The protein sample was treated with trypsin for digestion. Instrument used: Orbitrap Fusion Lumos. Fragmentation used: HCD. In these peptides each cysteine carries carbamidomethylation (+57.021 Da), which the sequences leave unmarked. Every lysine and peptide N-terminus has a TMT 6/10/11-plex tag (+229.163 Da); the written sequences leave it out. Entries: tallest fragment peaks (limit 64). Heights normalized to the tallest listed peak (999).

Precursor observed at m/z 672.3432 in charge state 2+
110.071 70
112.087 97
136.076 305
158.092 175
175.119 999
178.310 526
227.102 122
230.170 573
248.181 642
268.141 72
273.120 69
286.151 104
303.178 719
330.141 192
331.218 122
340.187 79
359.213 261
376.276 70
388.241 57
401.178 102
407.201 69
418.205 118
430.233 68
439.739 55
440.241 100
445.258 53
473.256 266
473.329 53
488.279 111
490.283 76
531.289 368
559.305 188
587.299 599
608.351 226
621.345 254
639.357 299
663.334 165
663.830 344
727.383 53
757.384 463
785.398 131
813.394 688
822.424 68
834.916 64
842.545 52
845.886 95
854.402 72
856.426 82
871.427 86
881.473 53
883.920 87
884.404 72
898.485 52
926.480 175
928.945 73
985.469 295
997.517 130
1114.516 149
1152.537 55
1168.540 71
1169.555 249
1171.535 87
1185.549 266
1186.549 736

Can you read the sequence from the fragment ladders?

Precursor m/z = 672.3432, charge = 2+, neutral mass = 1342.672 Da.

Reading from the C-terminal end, the y series starts at water plus a proton (19.018):
y1 175.119: +156.101 = R
y(n) 418.205: +243.086 = a gap that could be D + Q, or E + N, or G + W
y(n) 531.289: +113.084 = L/I
y(n) 757.384: +226.095 = a gap that could be E + P
y(n) 871.427: +114.043 = N
y(n) 985.469: +114.042 = N
From the end of the y ladder to the whole peptide (MH+): 358.21 = E with the terminal +229.16

b-ion series, N-terminus onward, starting at 1.007 (a proton):
b1 359.213: +358.206 = E with the terminal +229.16
b2 473.256: +114.043 = N
b3 587.299: +114.043 = N
b5 813.394: +226.095 = a gap that could be E + P
b6 926.480: +113.086 = L/I
b7 997.517: +71.037 = A
b9 1169.555: +172.038 = a gap that could be D + G
Spacing between the final b ion and MH+ minus water: 156.11 = R

Together the steps give ENN<226.095>LA<172.038>R, with each open stretch written as its mass. Read L as L or I.

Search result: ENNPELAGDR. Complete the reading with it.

226.095: PE, 226.095 by calculation
172.038: GD, 172.048 by calculation
Peptide mass: 1342.668 Da (calculated).

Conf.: 99%
Peak annotations: 175.119 [y1], 418.205 [y4], 531.289 [y5], 757.384 [y7], 871.427 [y8], 985.469 [y9], 359.213 [b1], 473.256 [b2], 587.299 [b3], 813.394 [b5], 926.480 [b6], 997.517 [b7], 1169.555 [b9], 158.092 [y1-NH3], 273.120 [y2-NH3], 330.141 [y3-NH3], 401.178 [y4-NH3], 854.402 [y8-NH3], 1152.537 [b9-NH3], 331.218 [a1], 445.258 [a2], 559.305 [a3], 785.398 [a5], 898.485 [a6], 663.334 [precursor-H2O++], 663.830 [precursor-NH3++], 227.102 [int PE], 340.187 [int PEL], 112.087 [R-NH3 immonium], 230.170 [tag ion]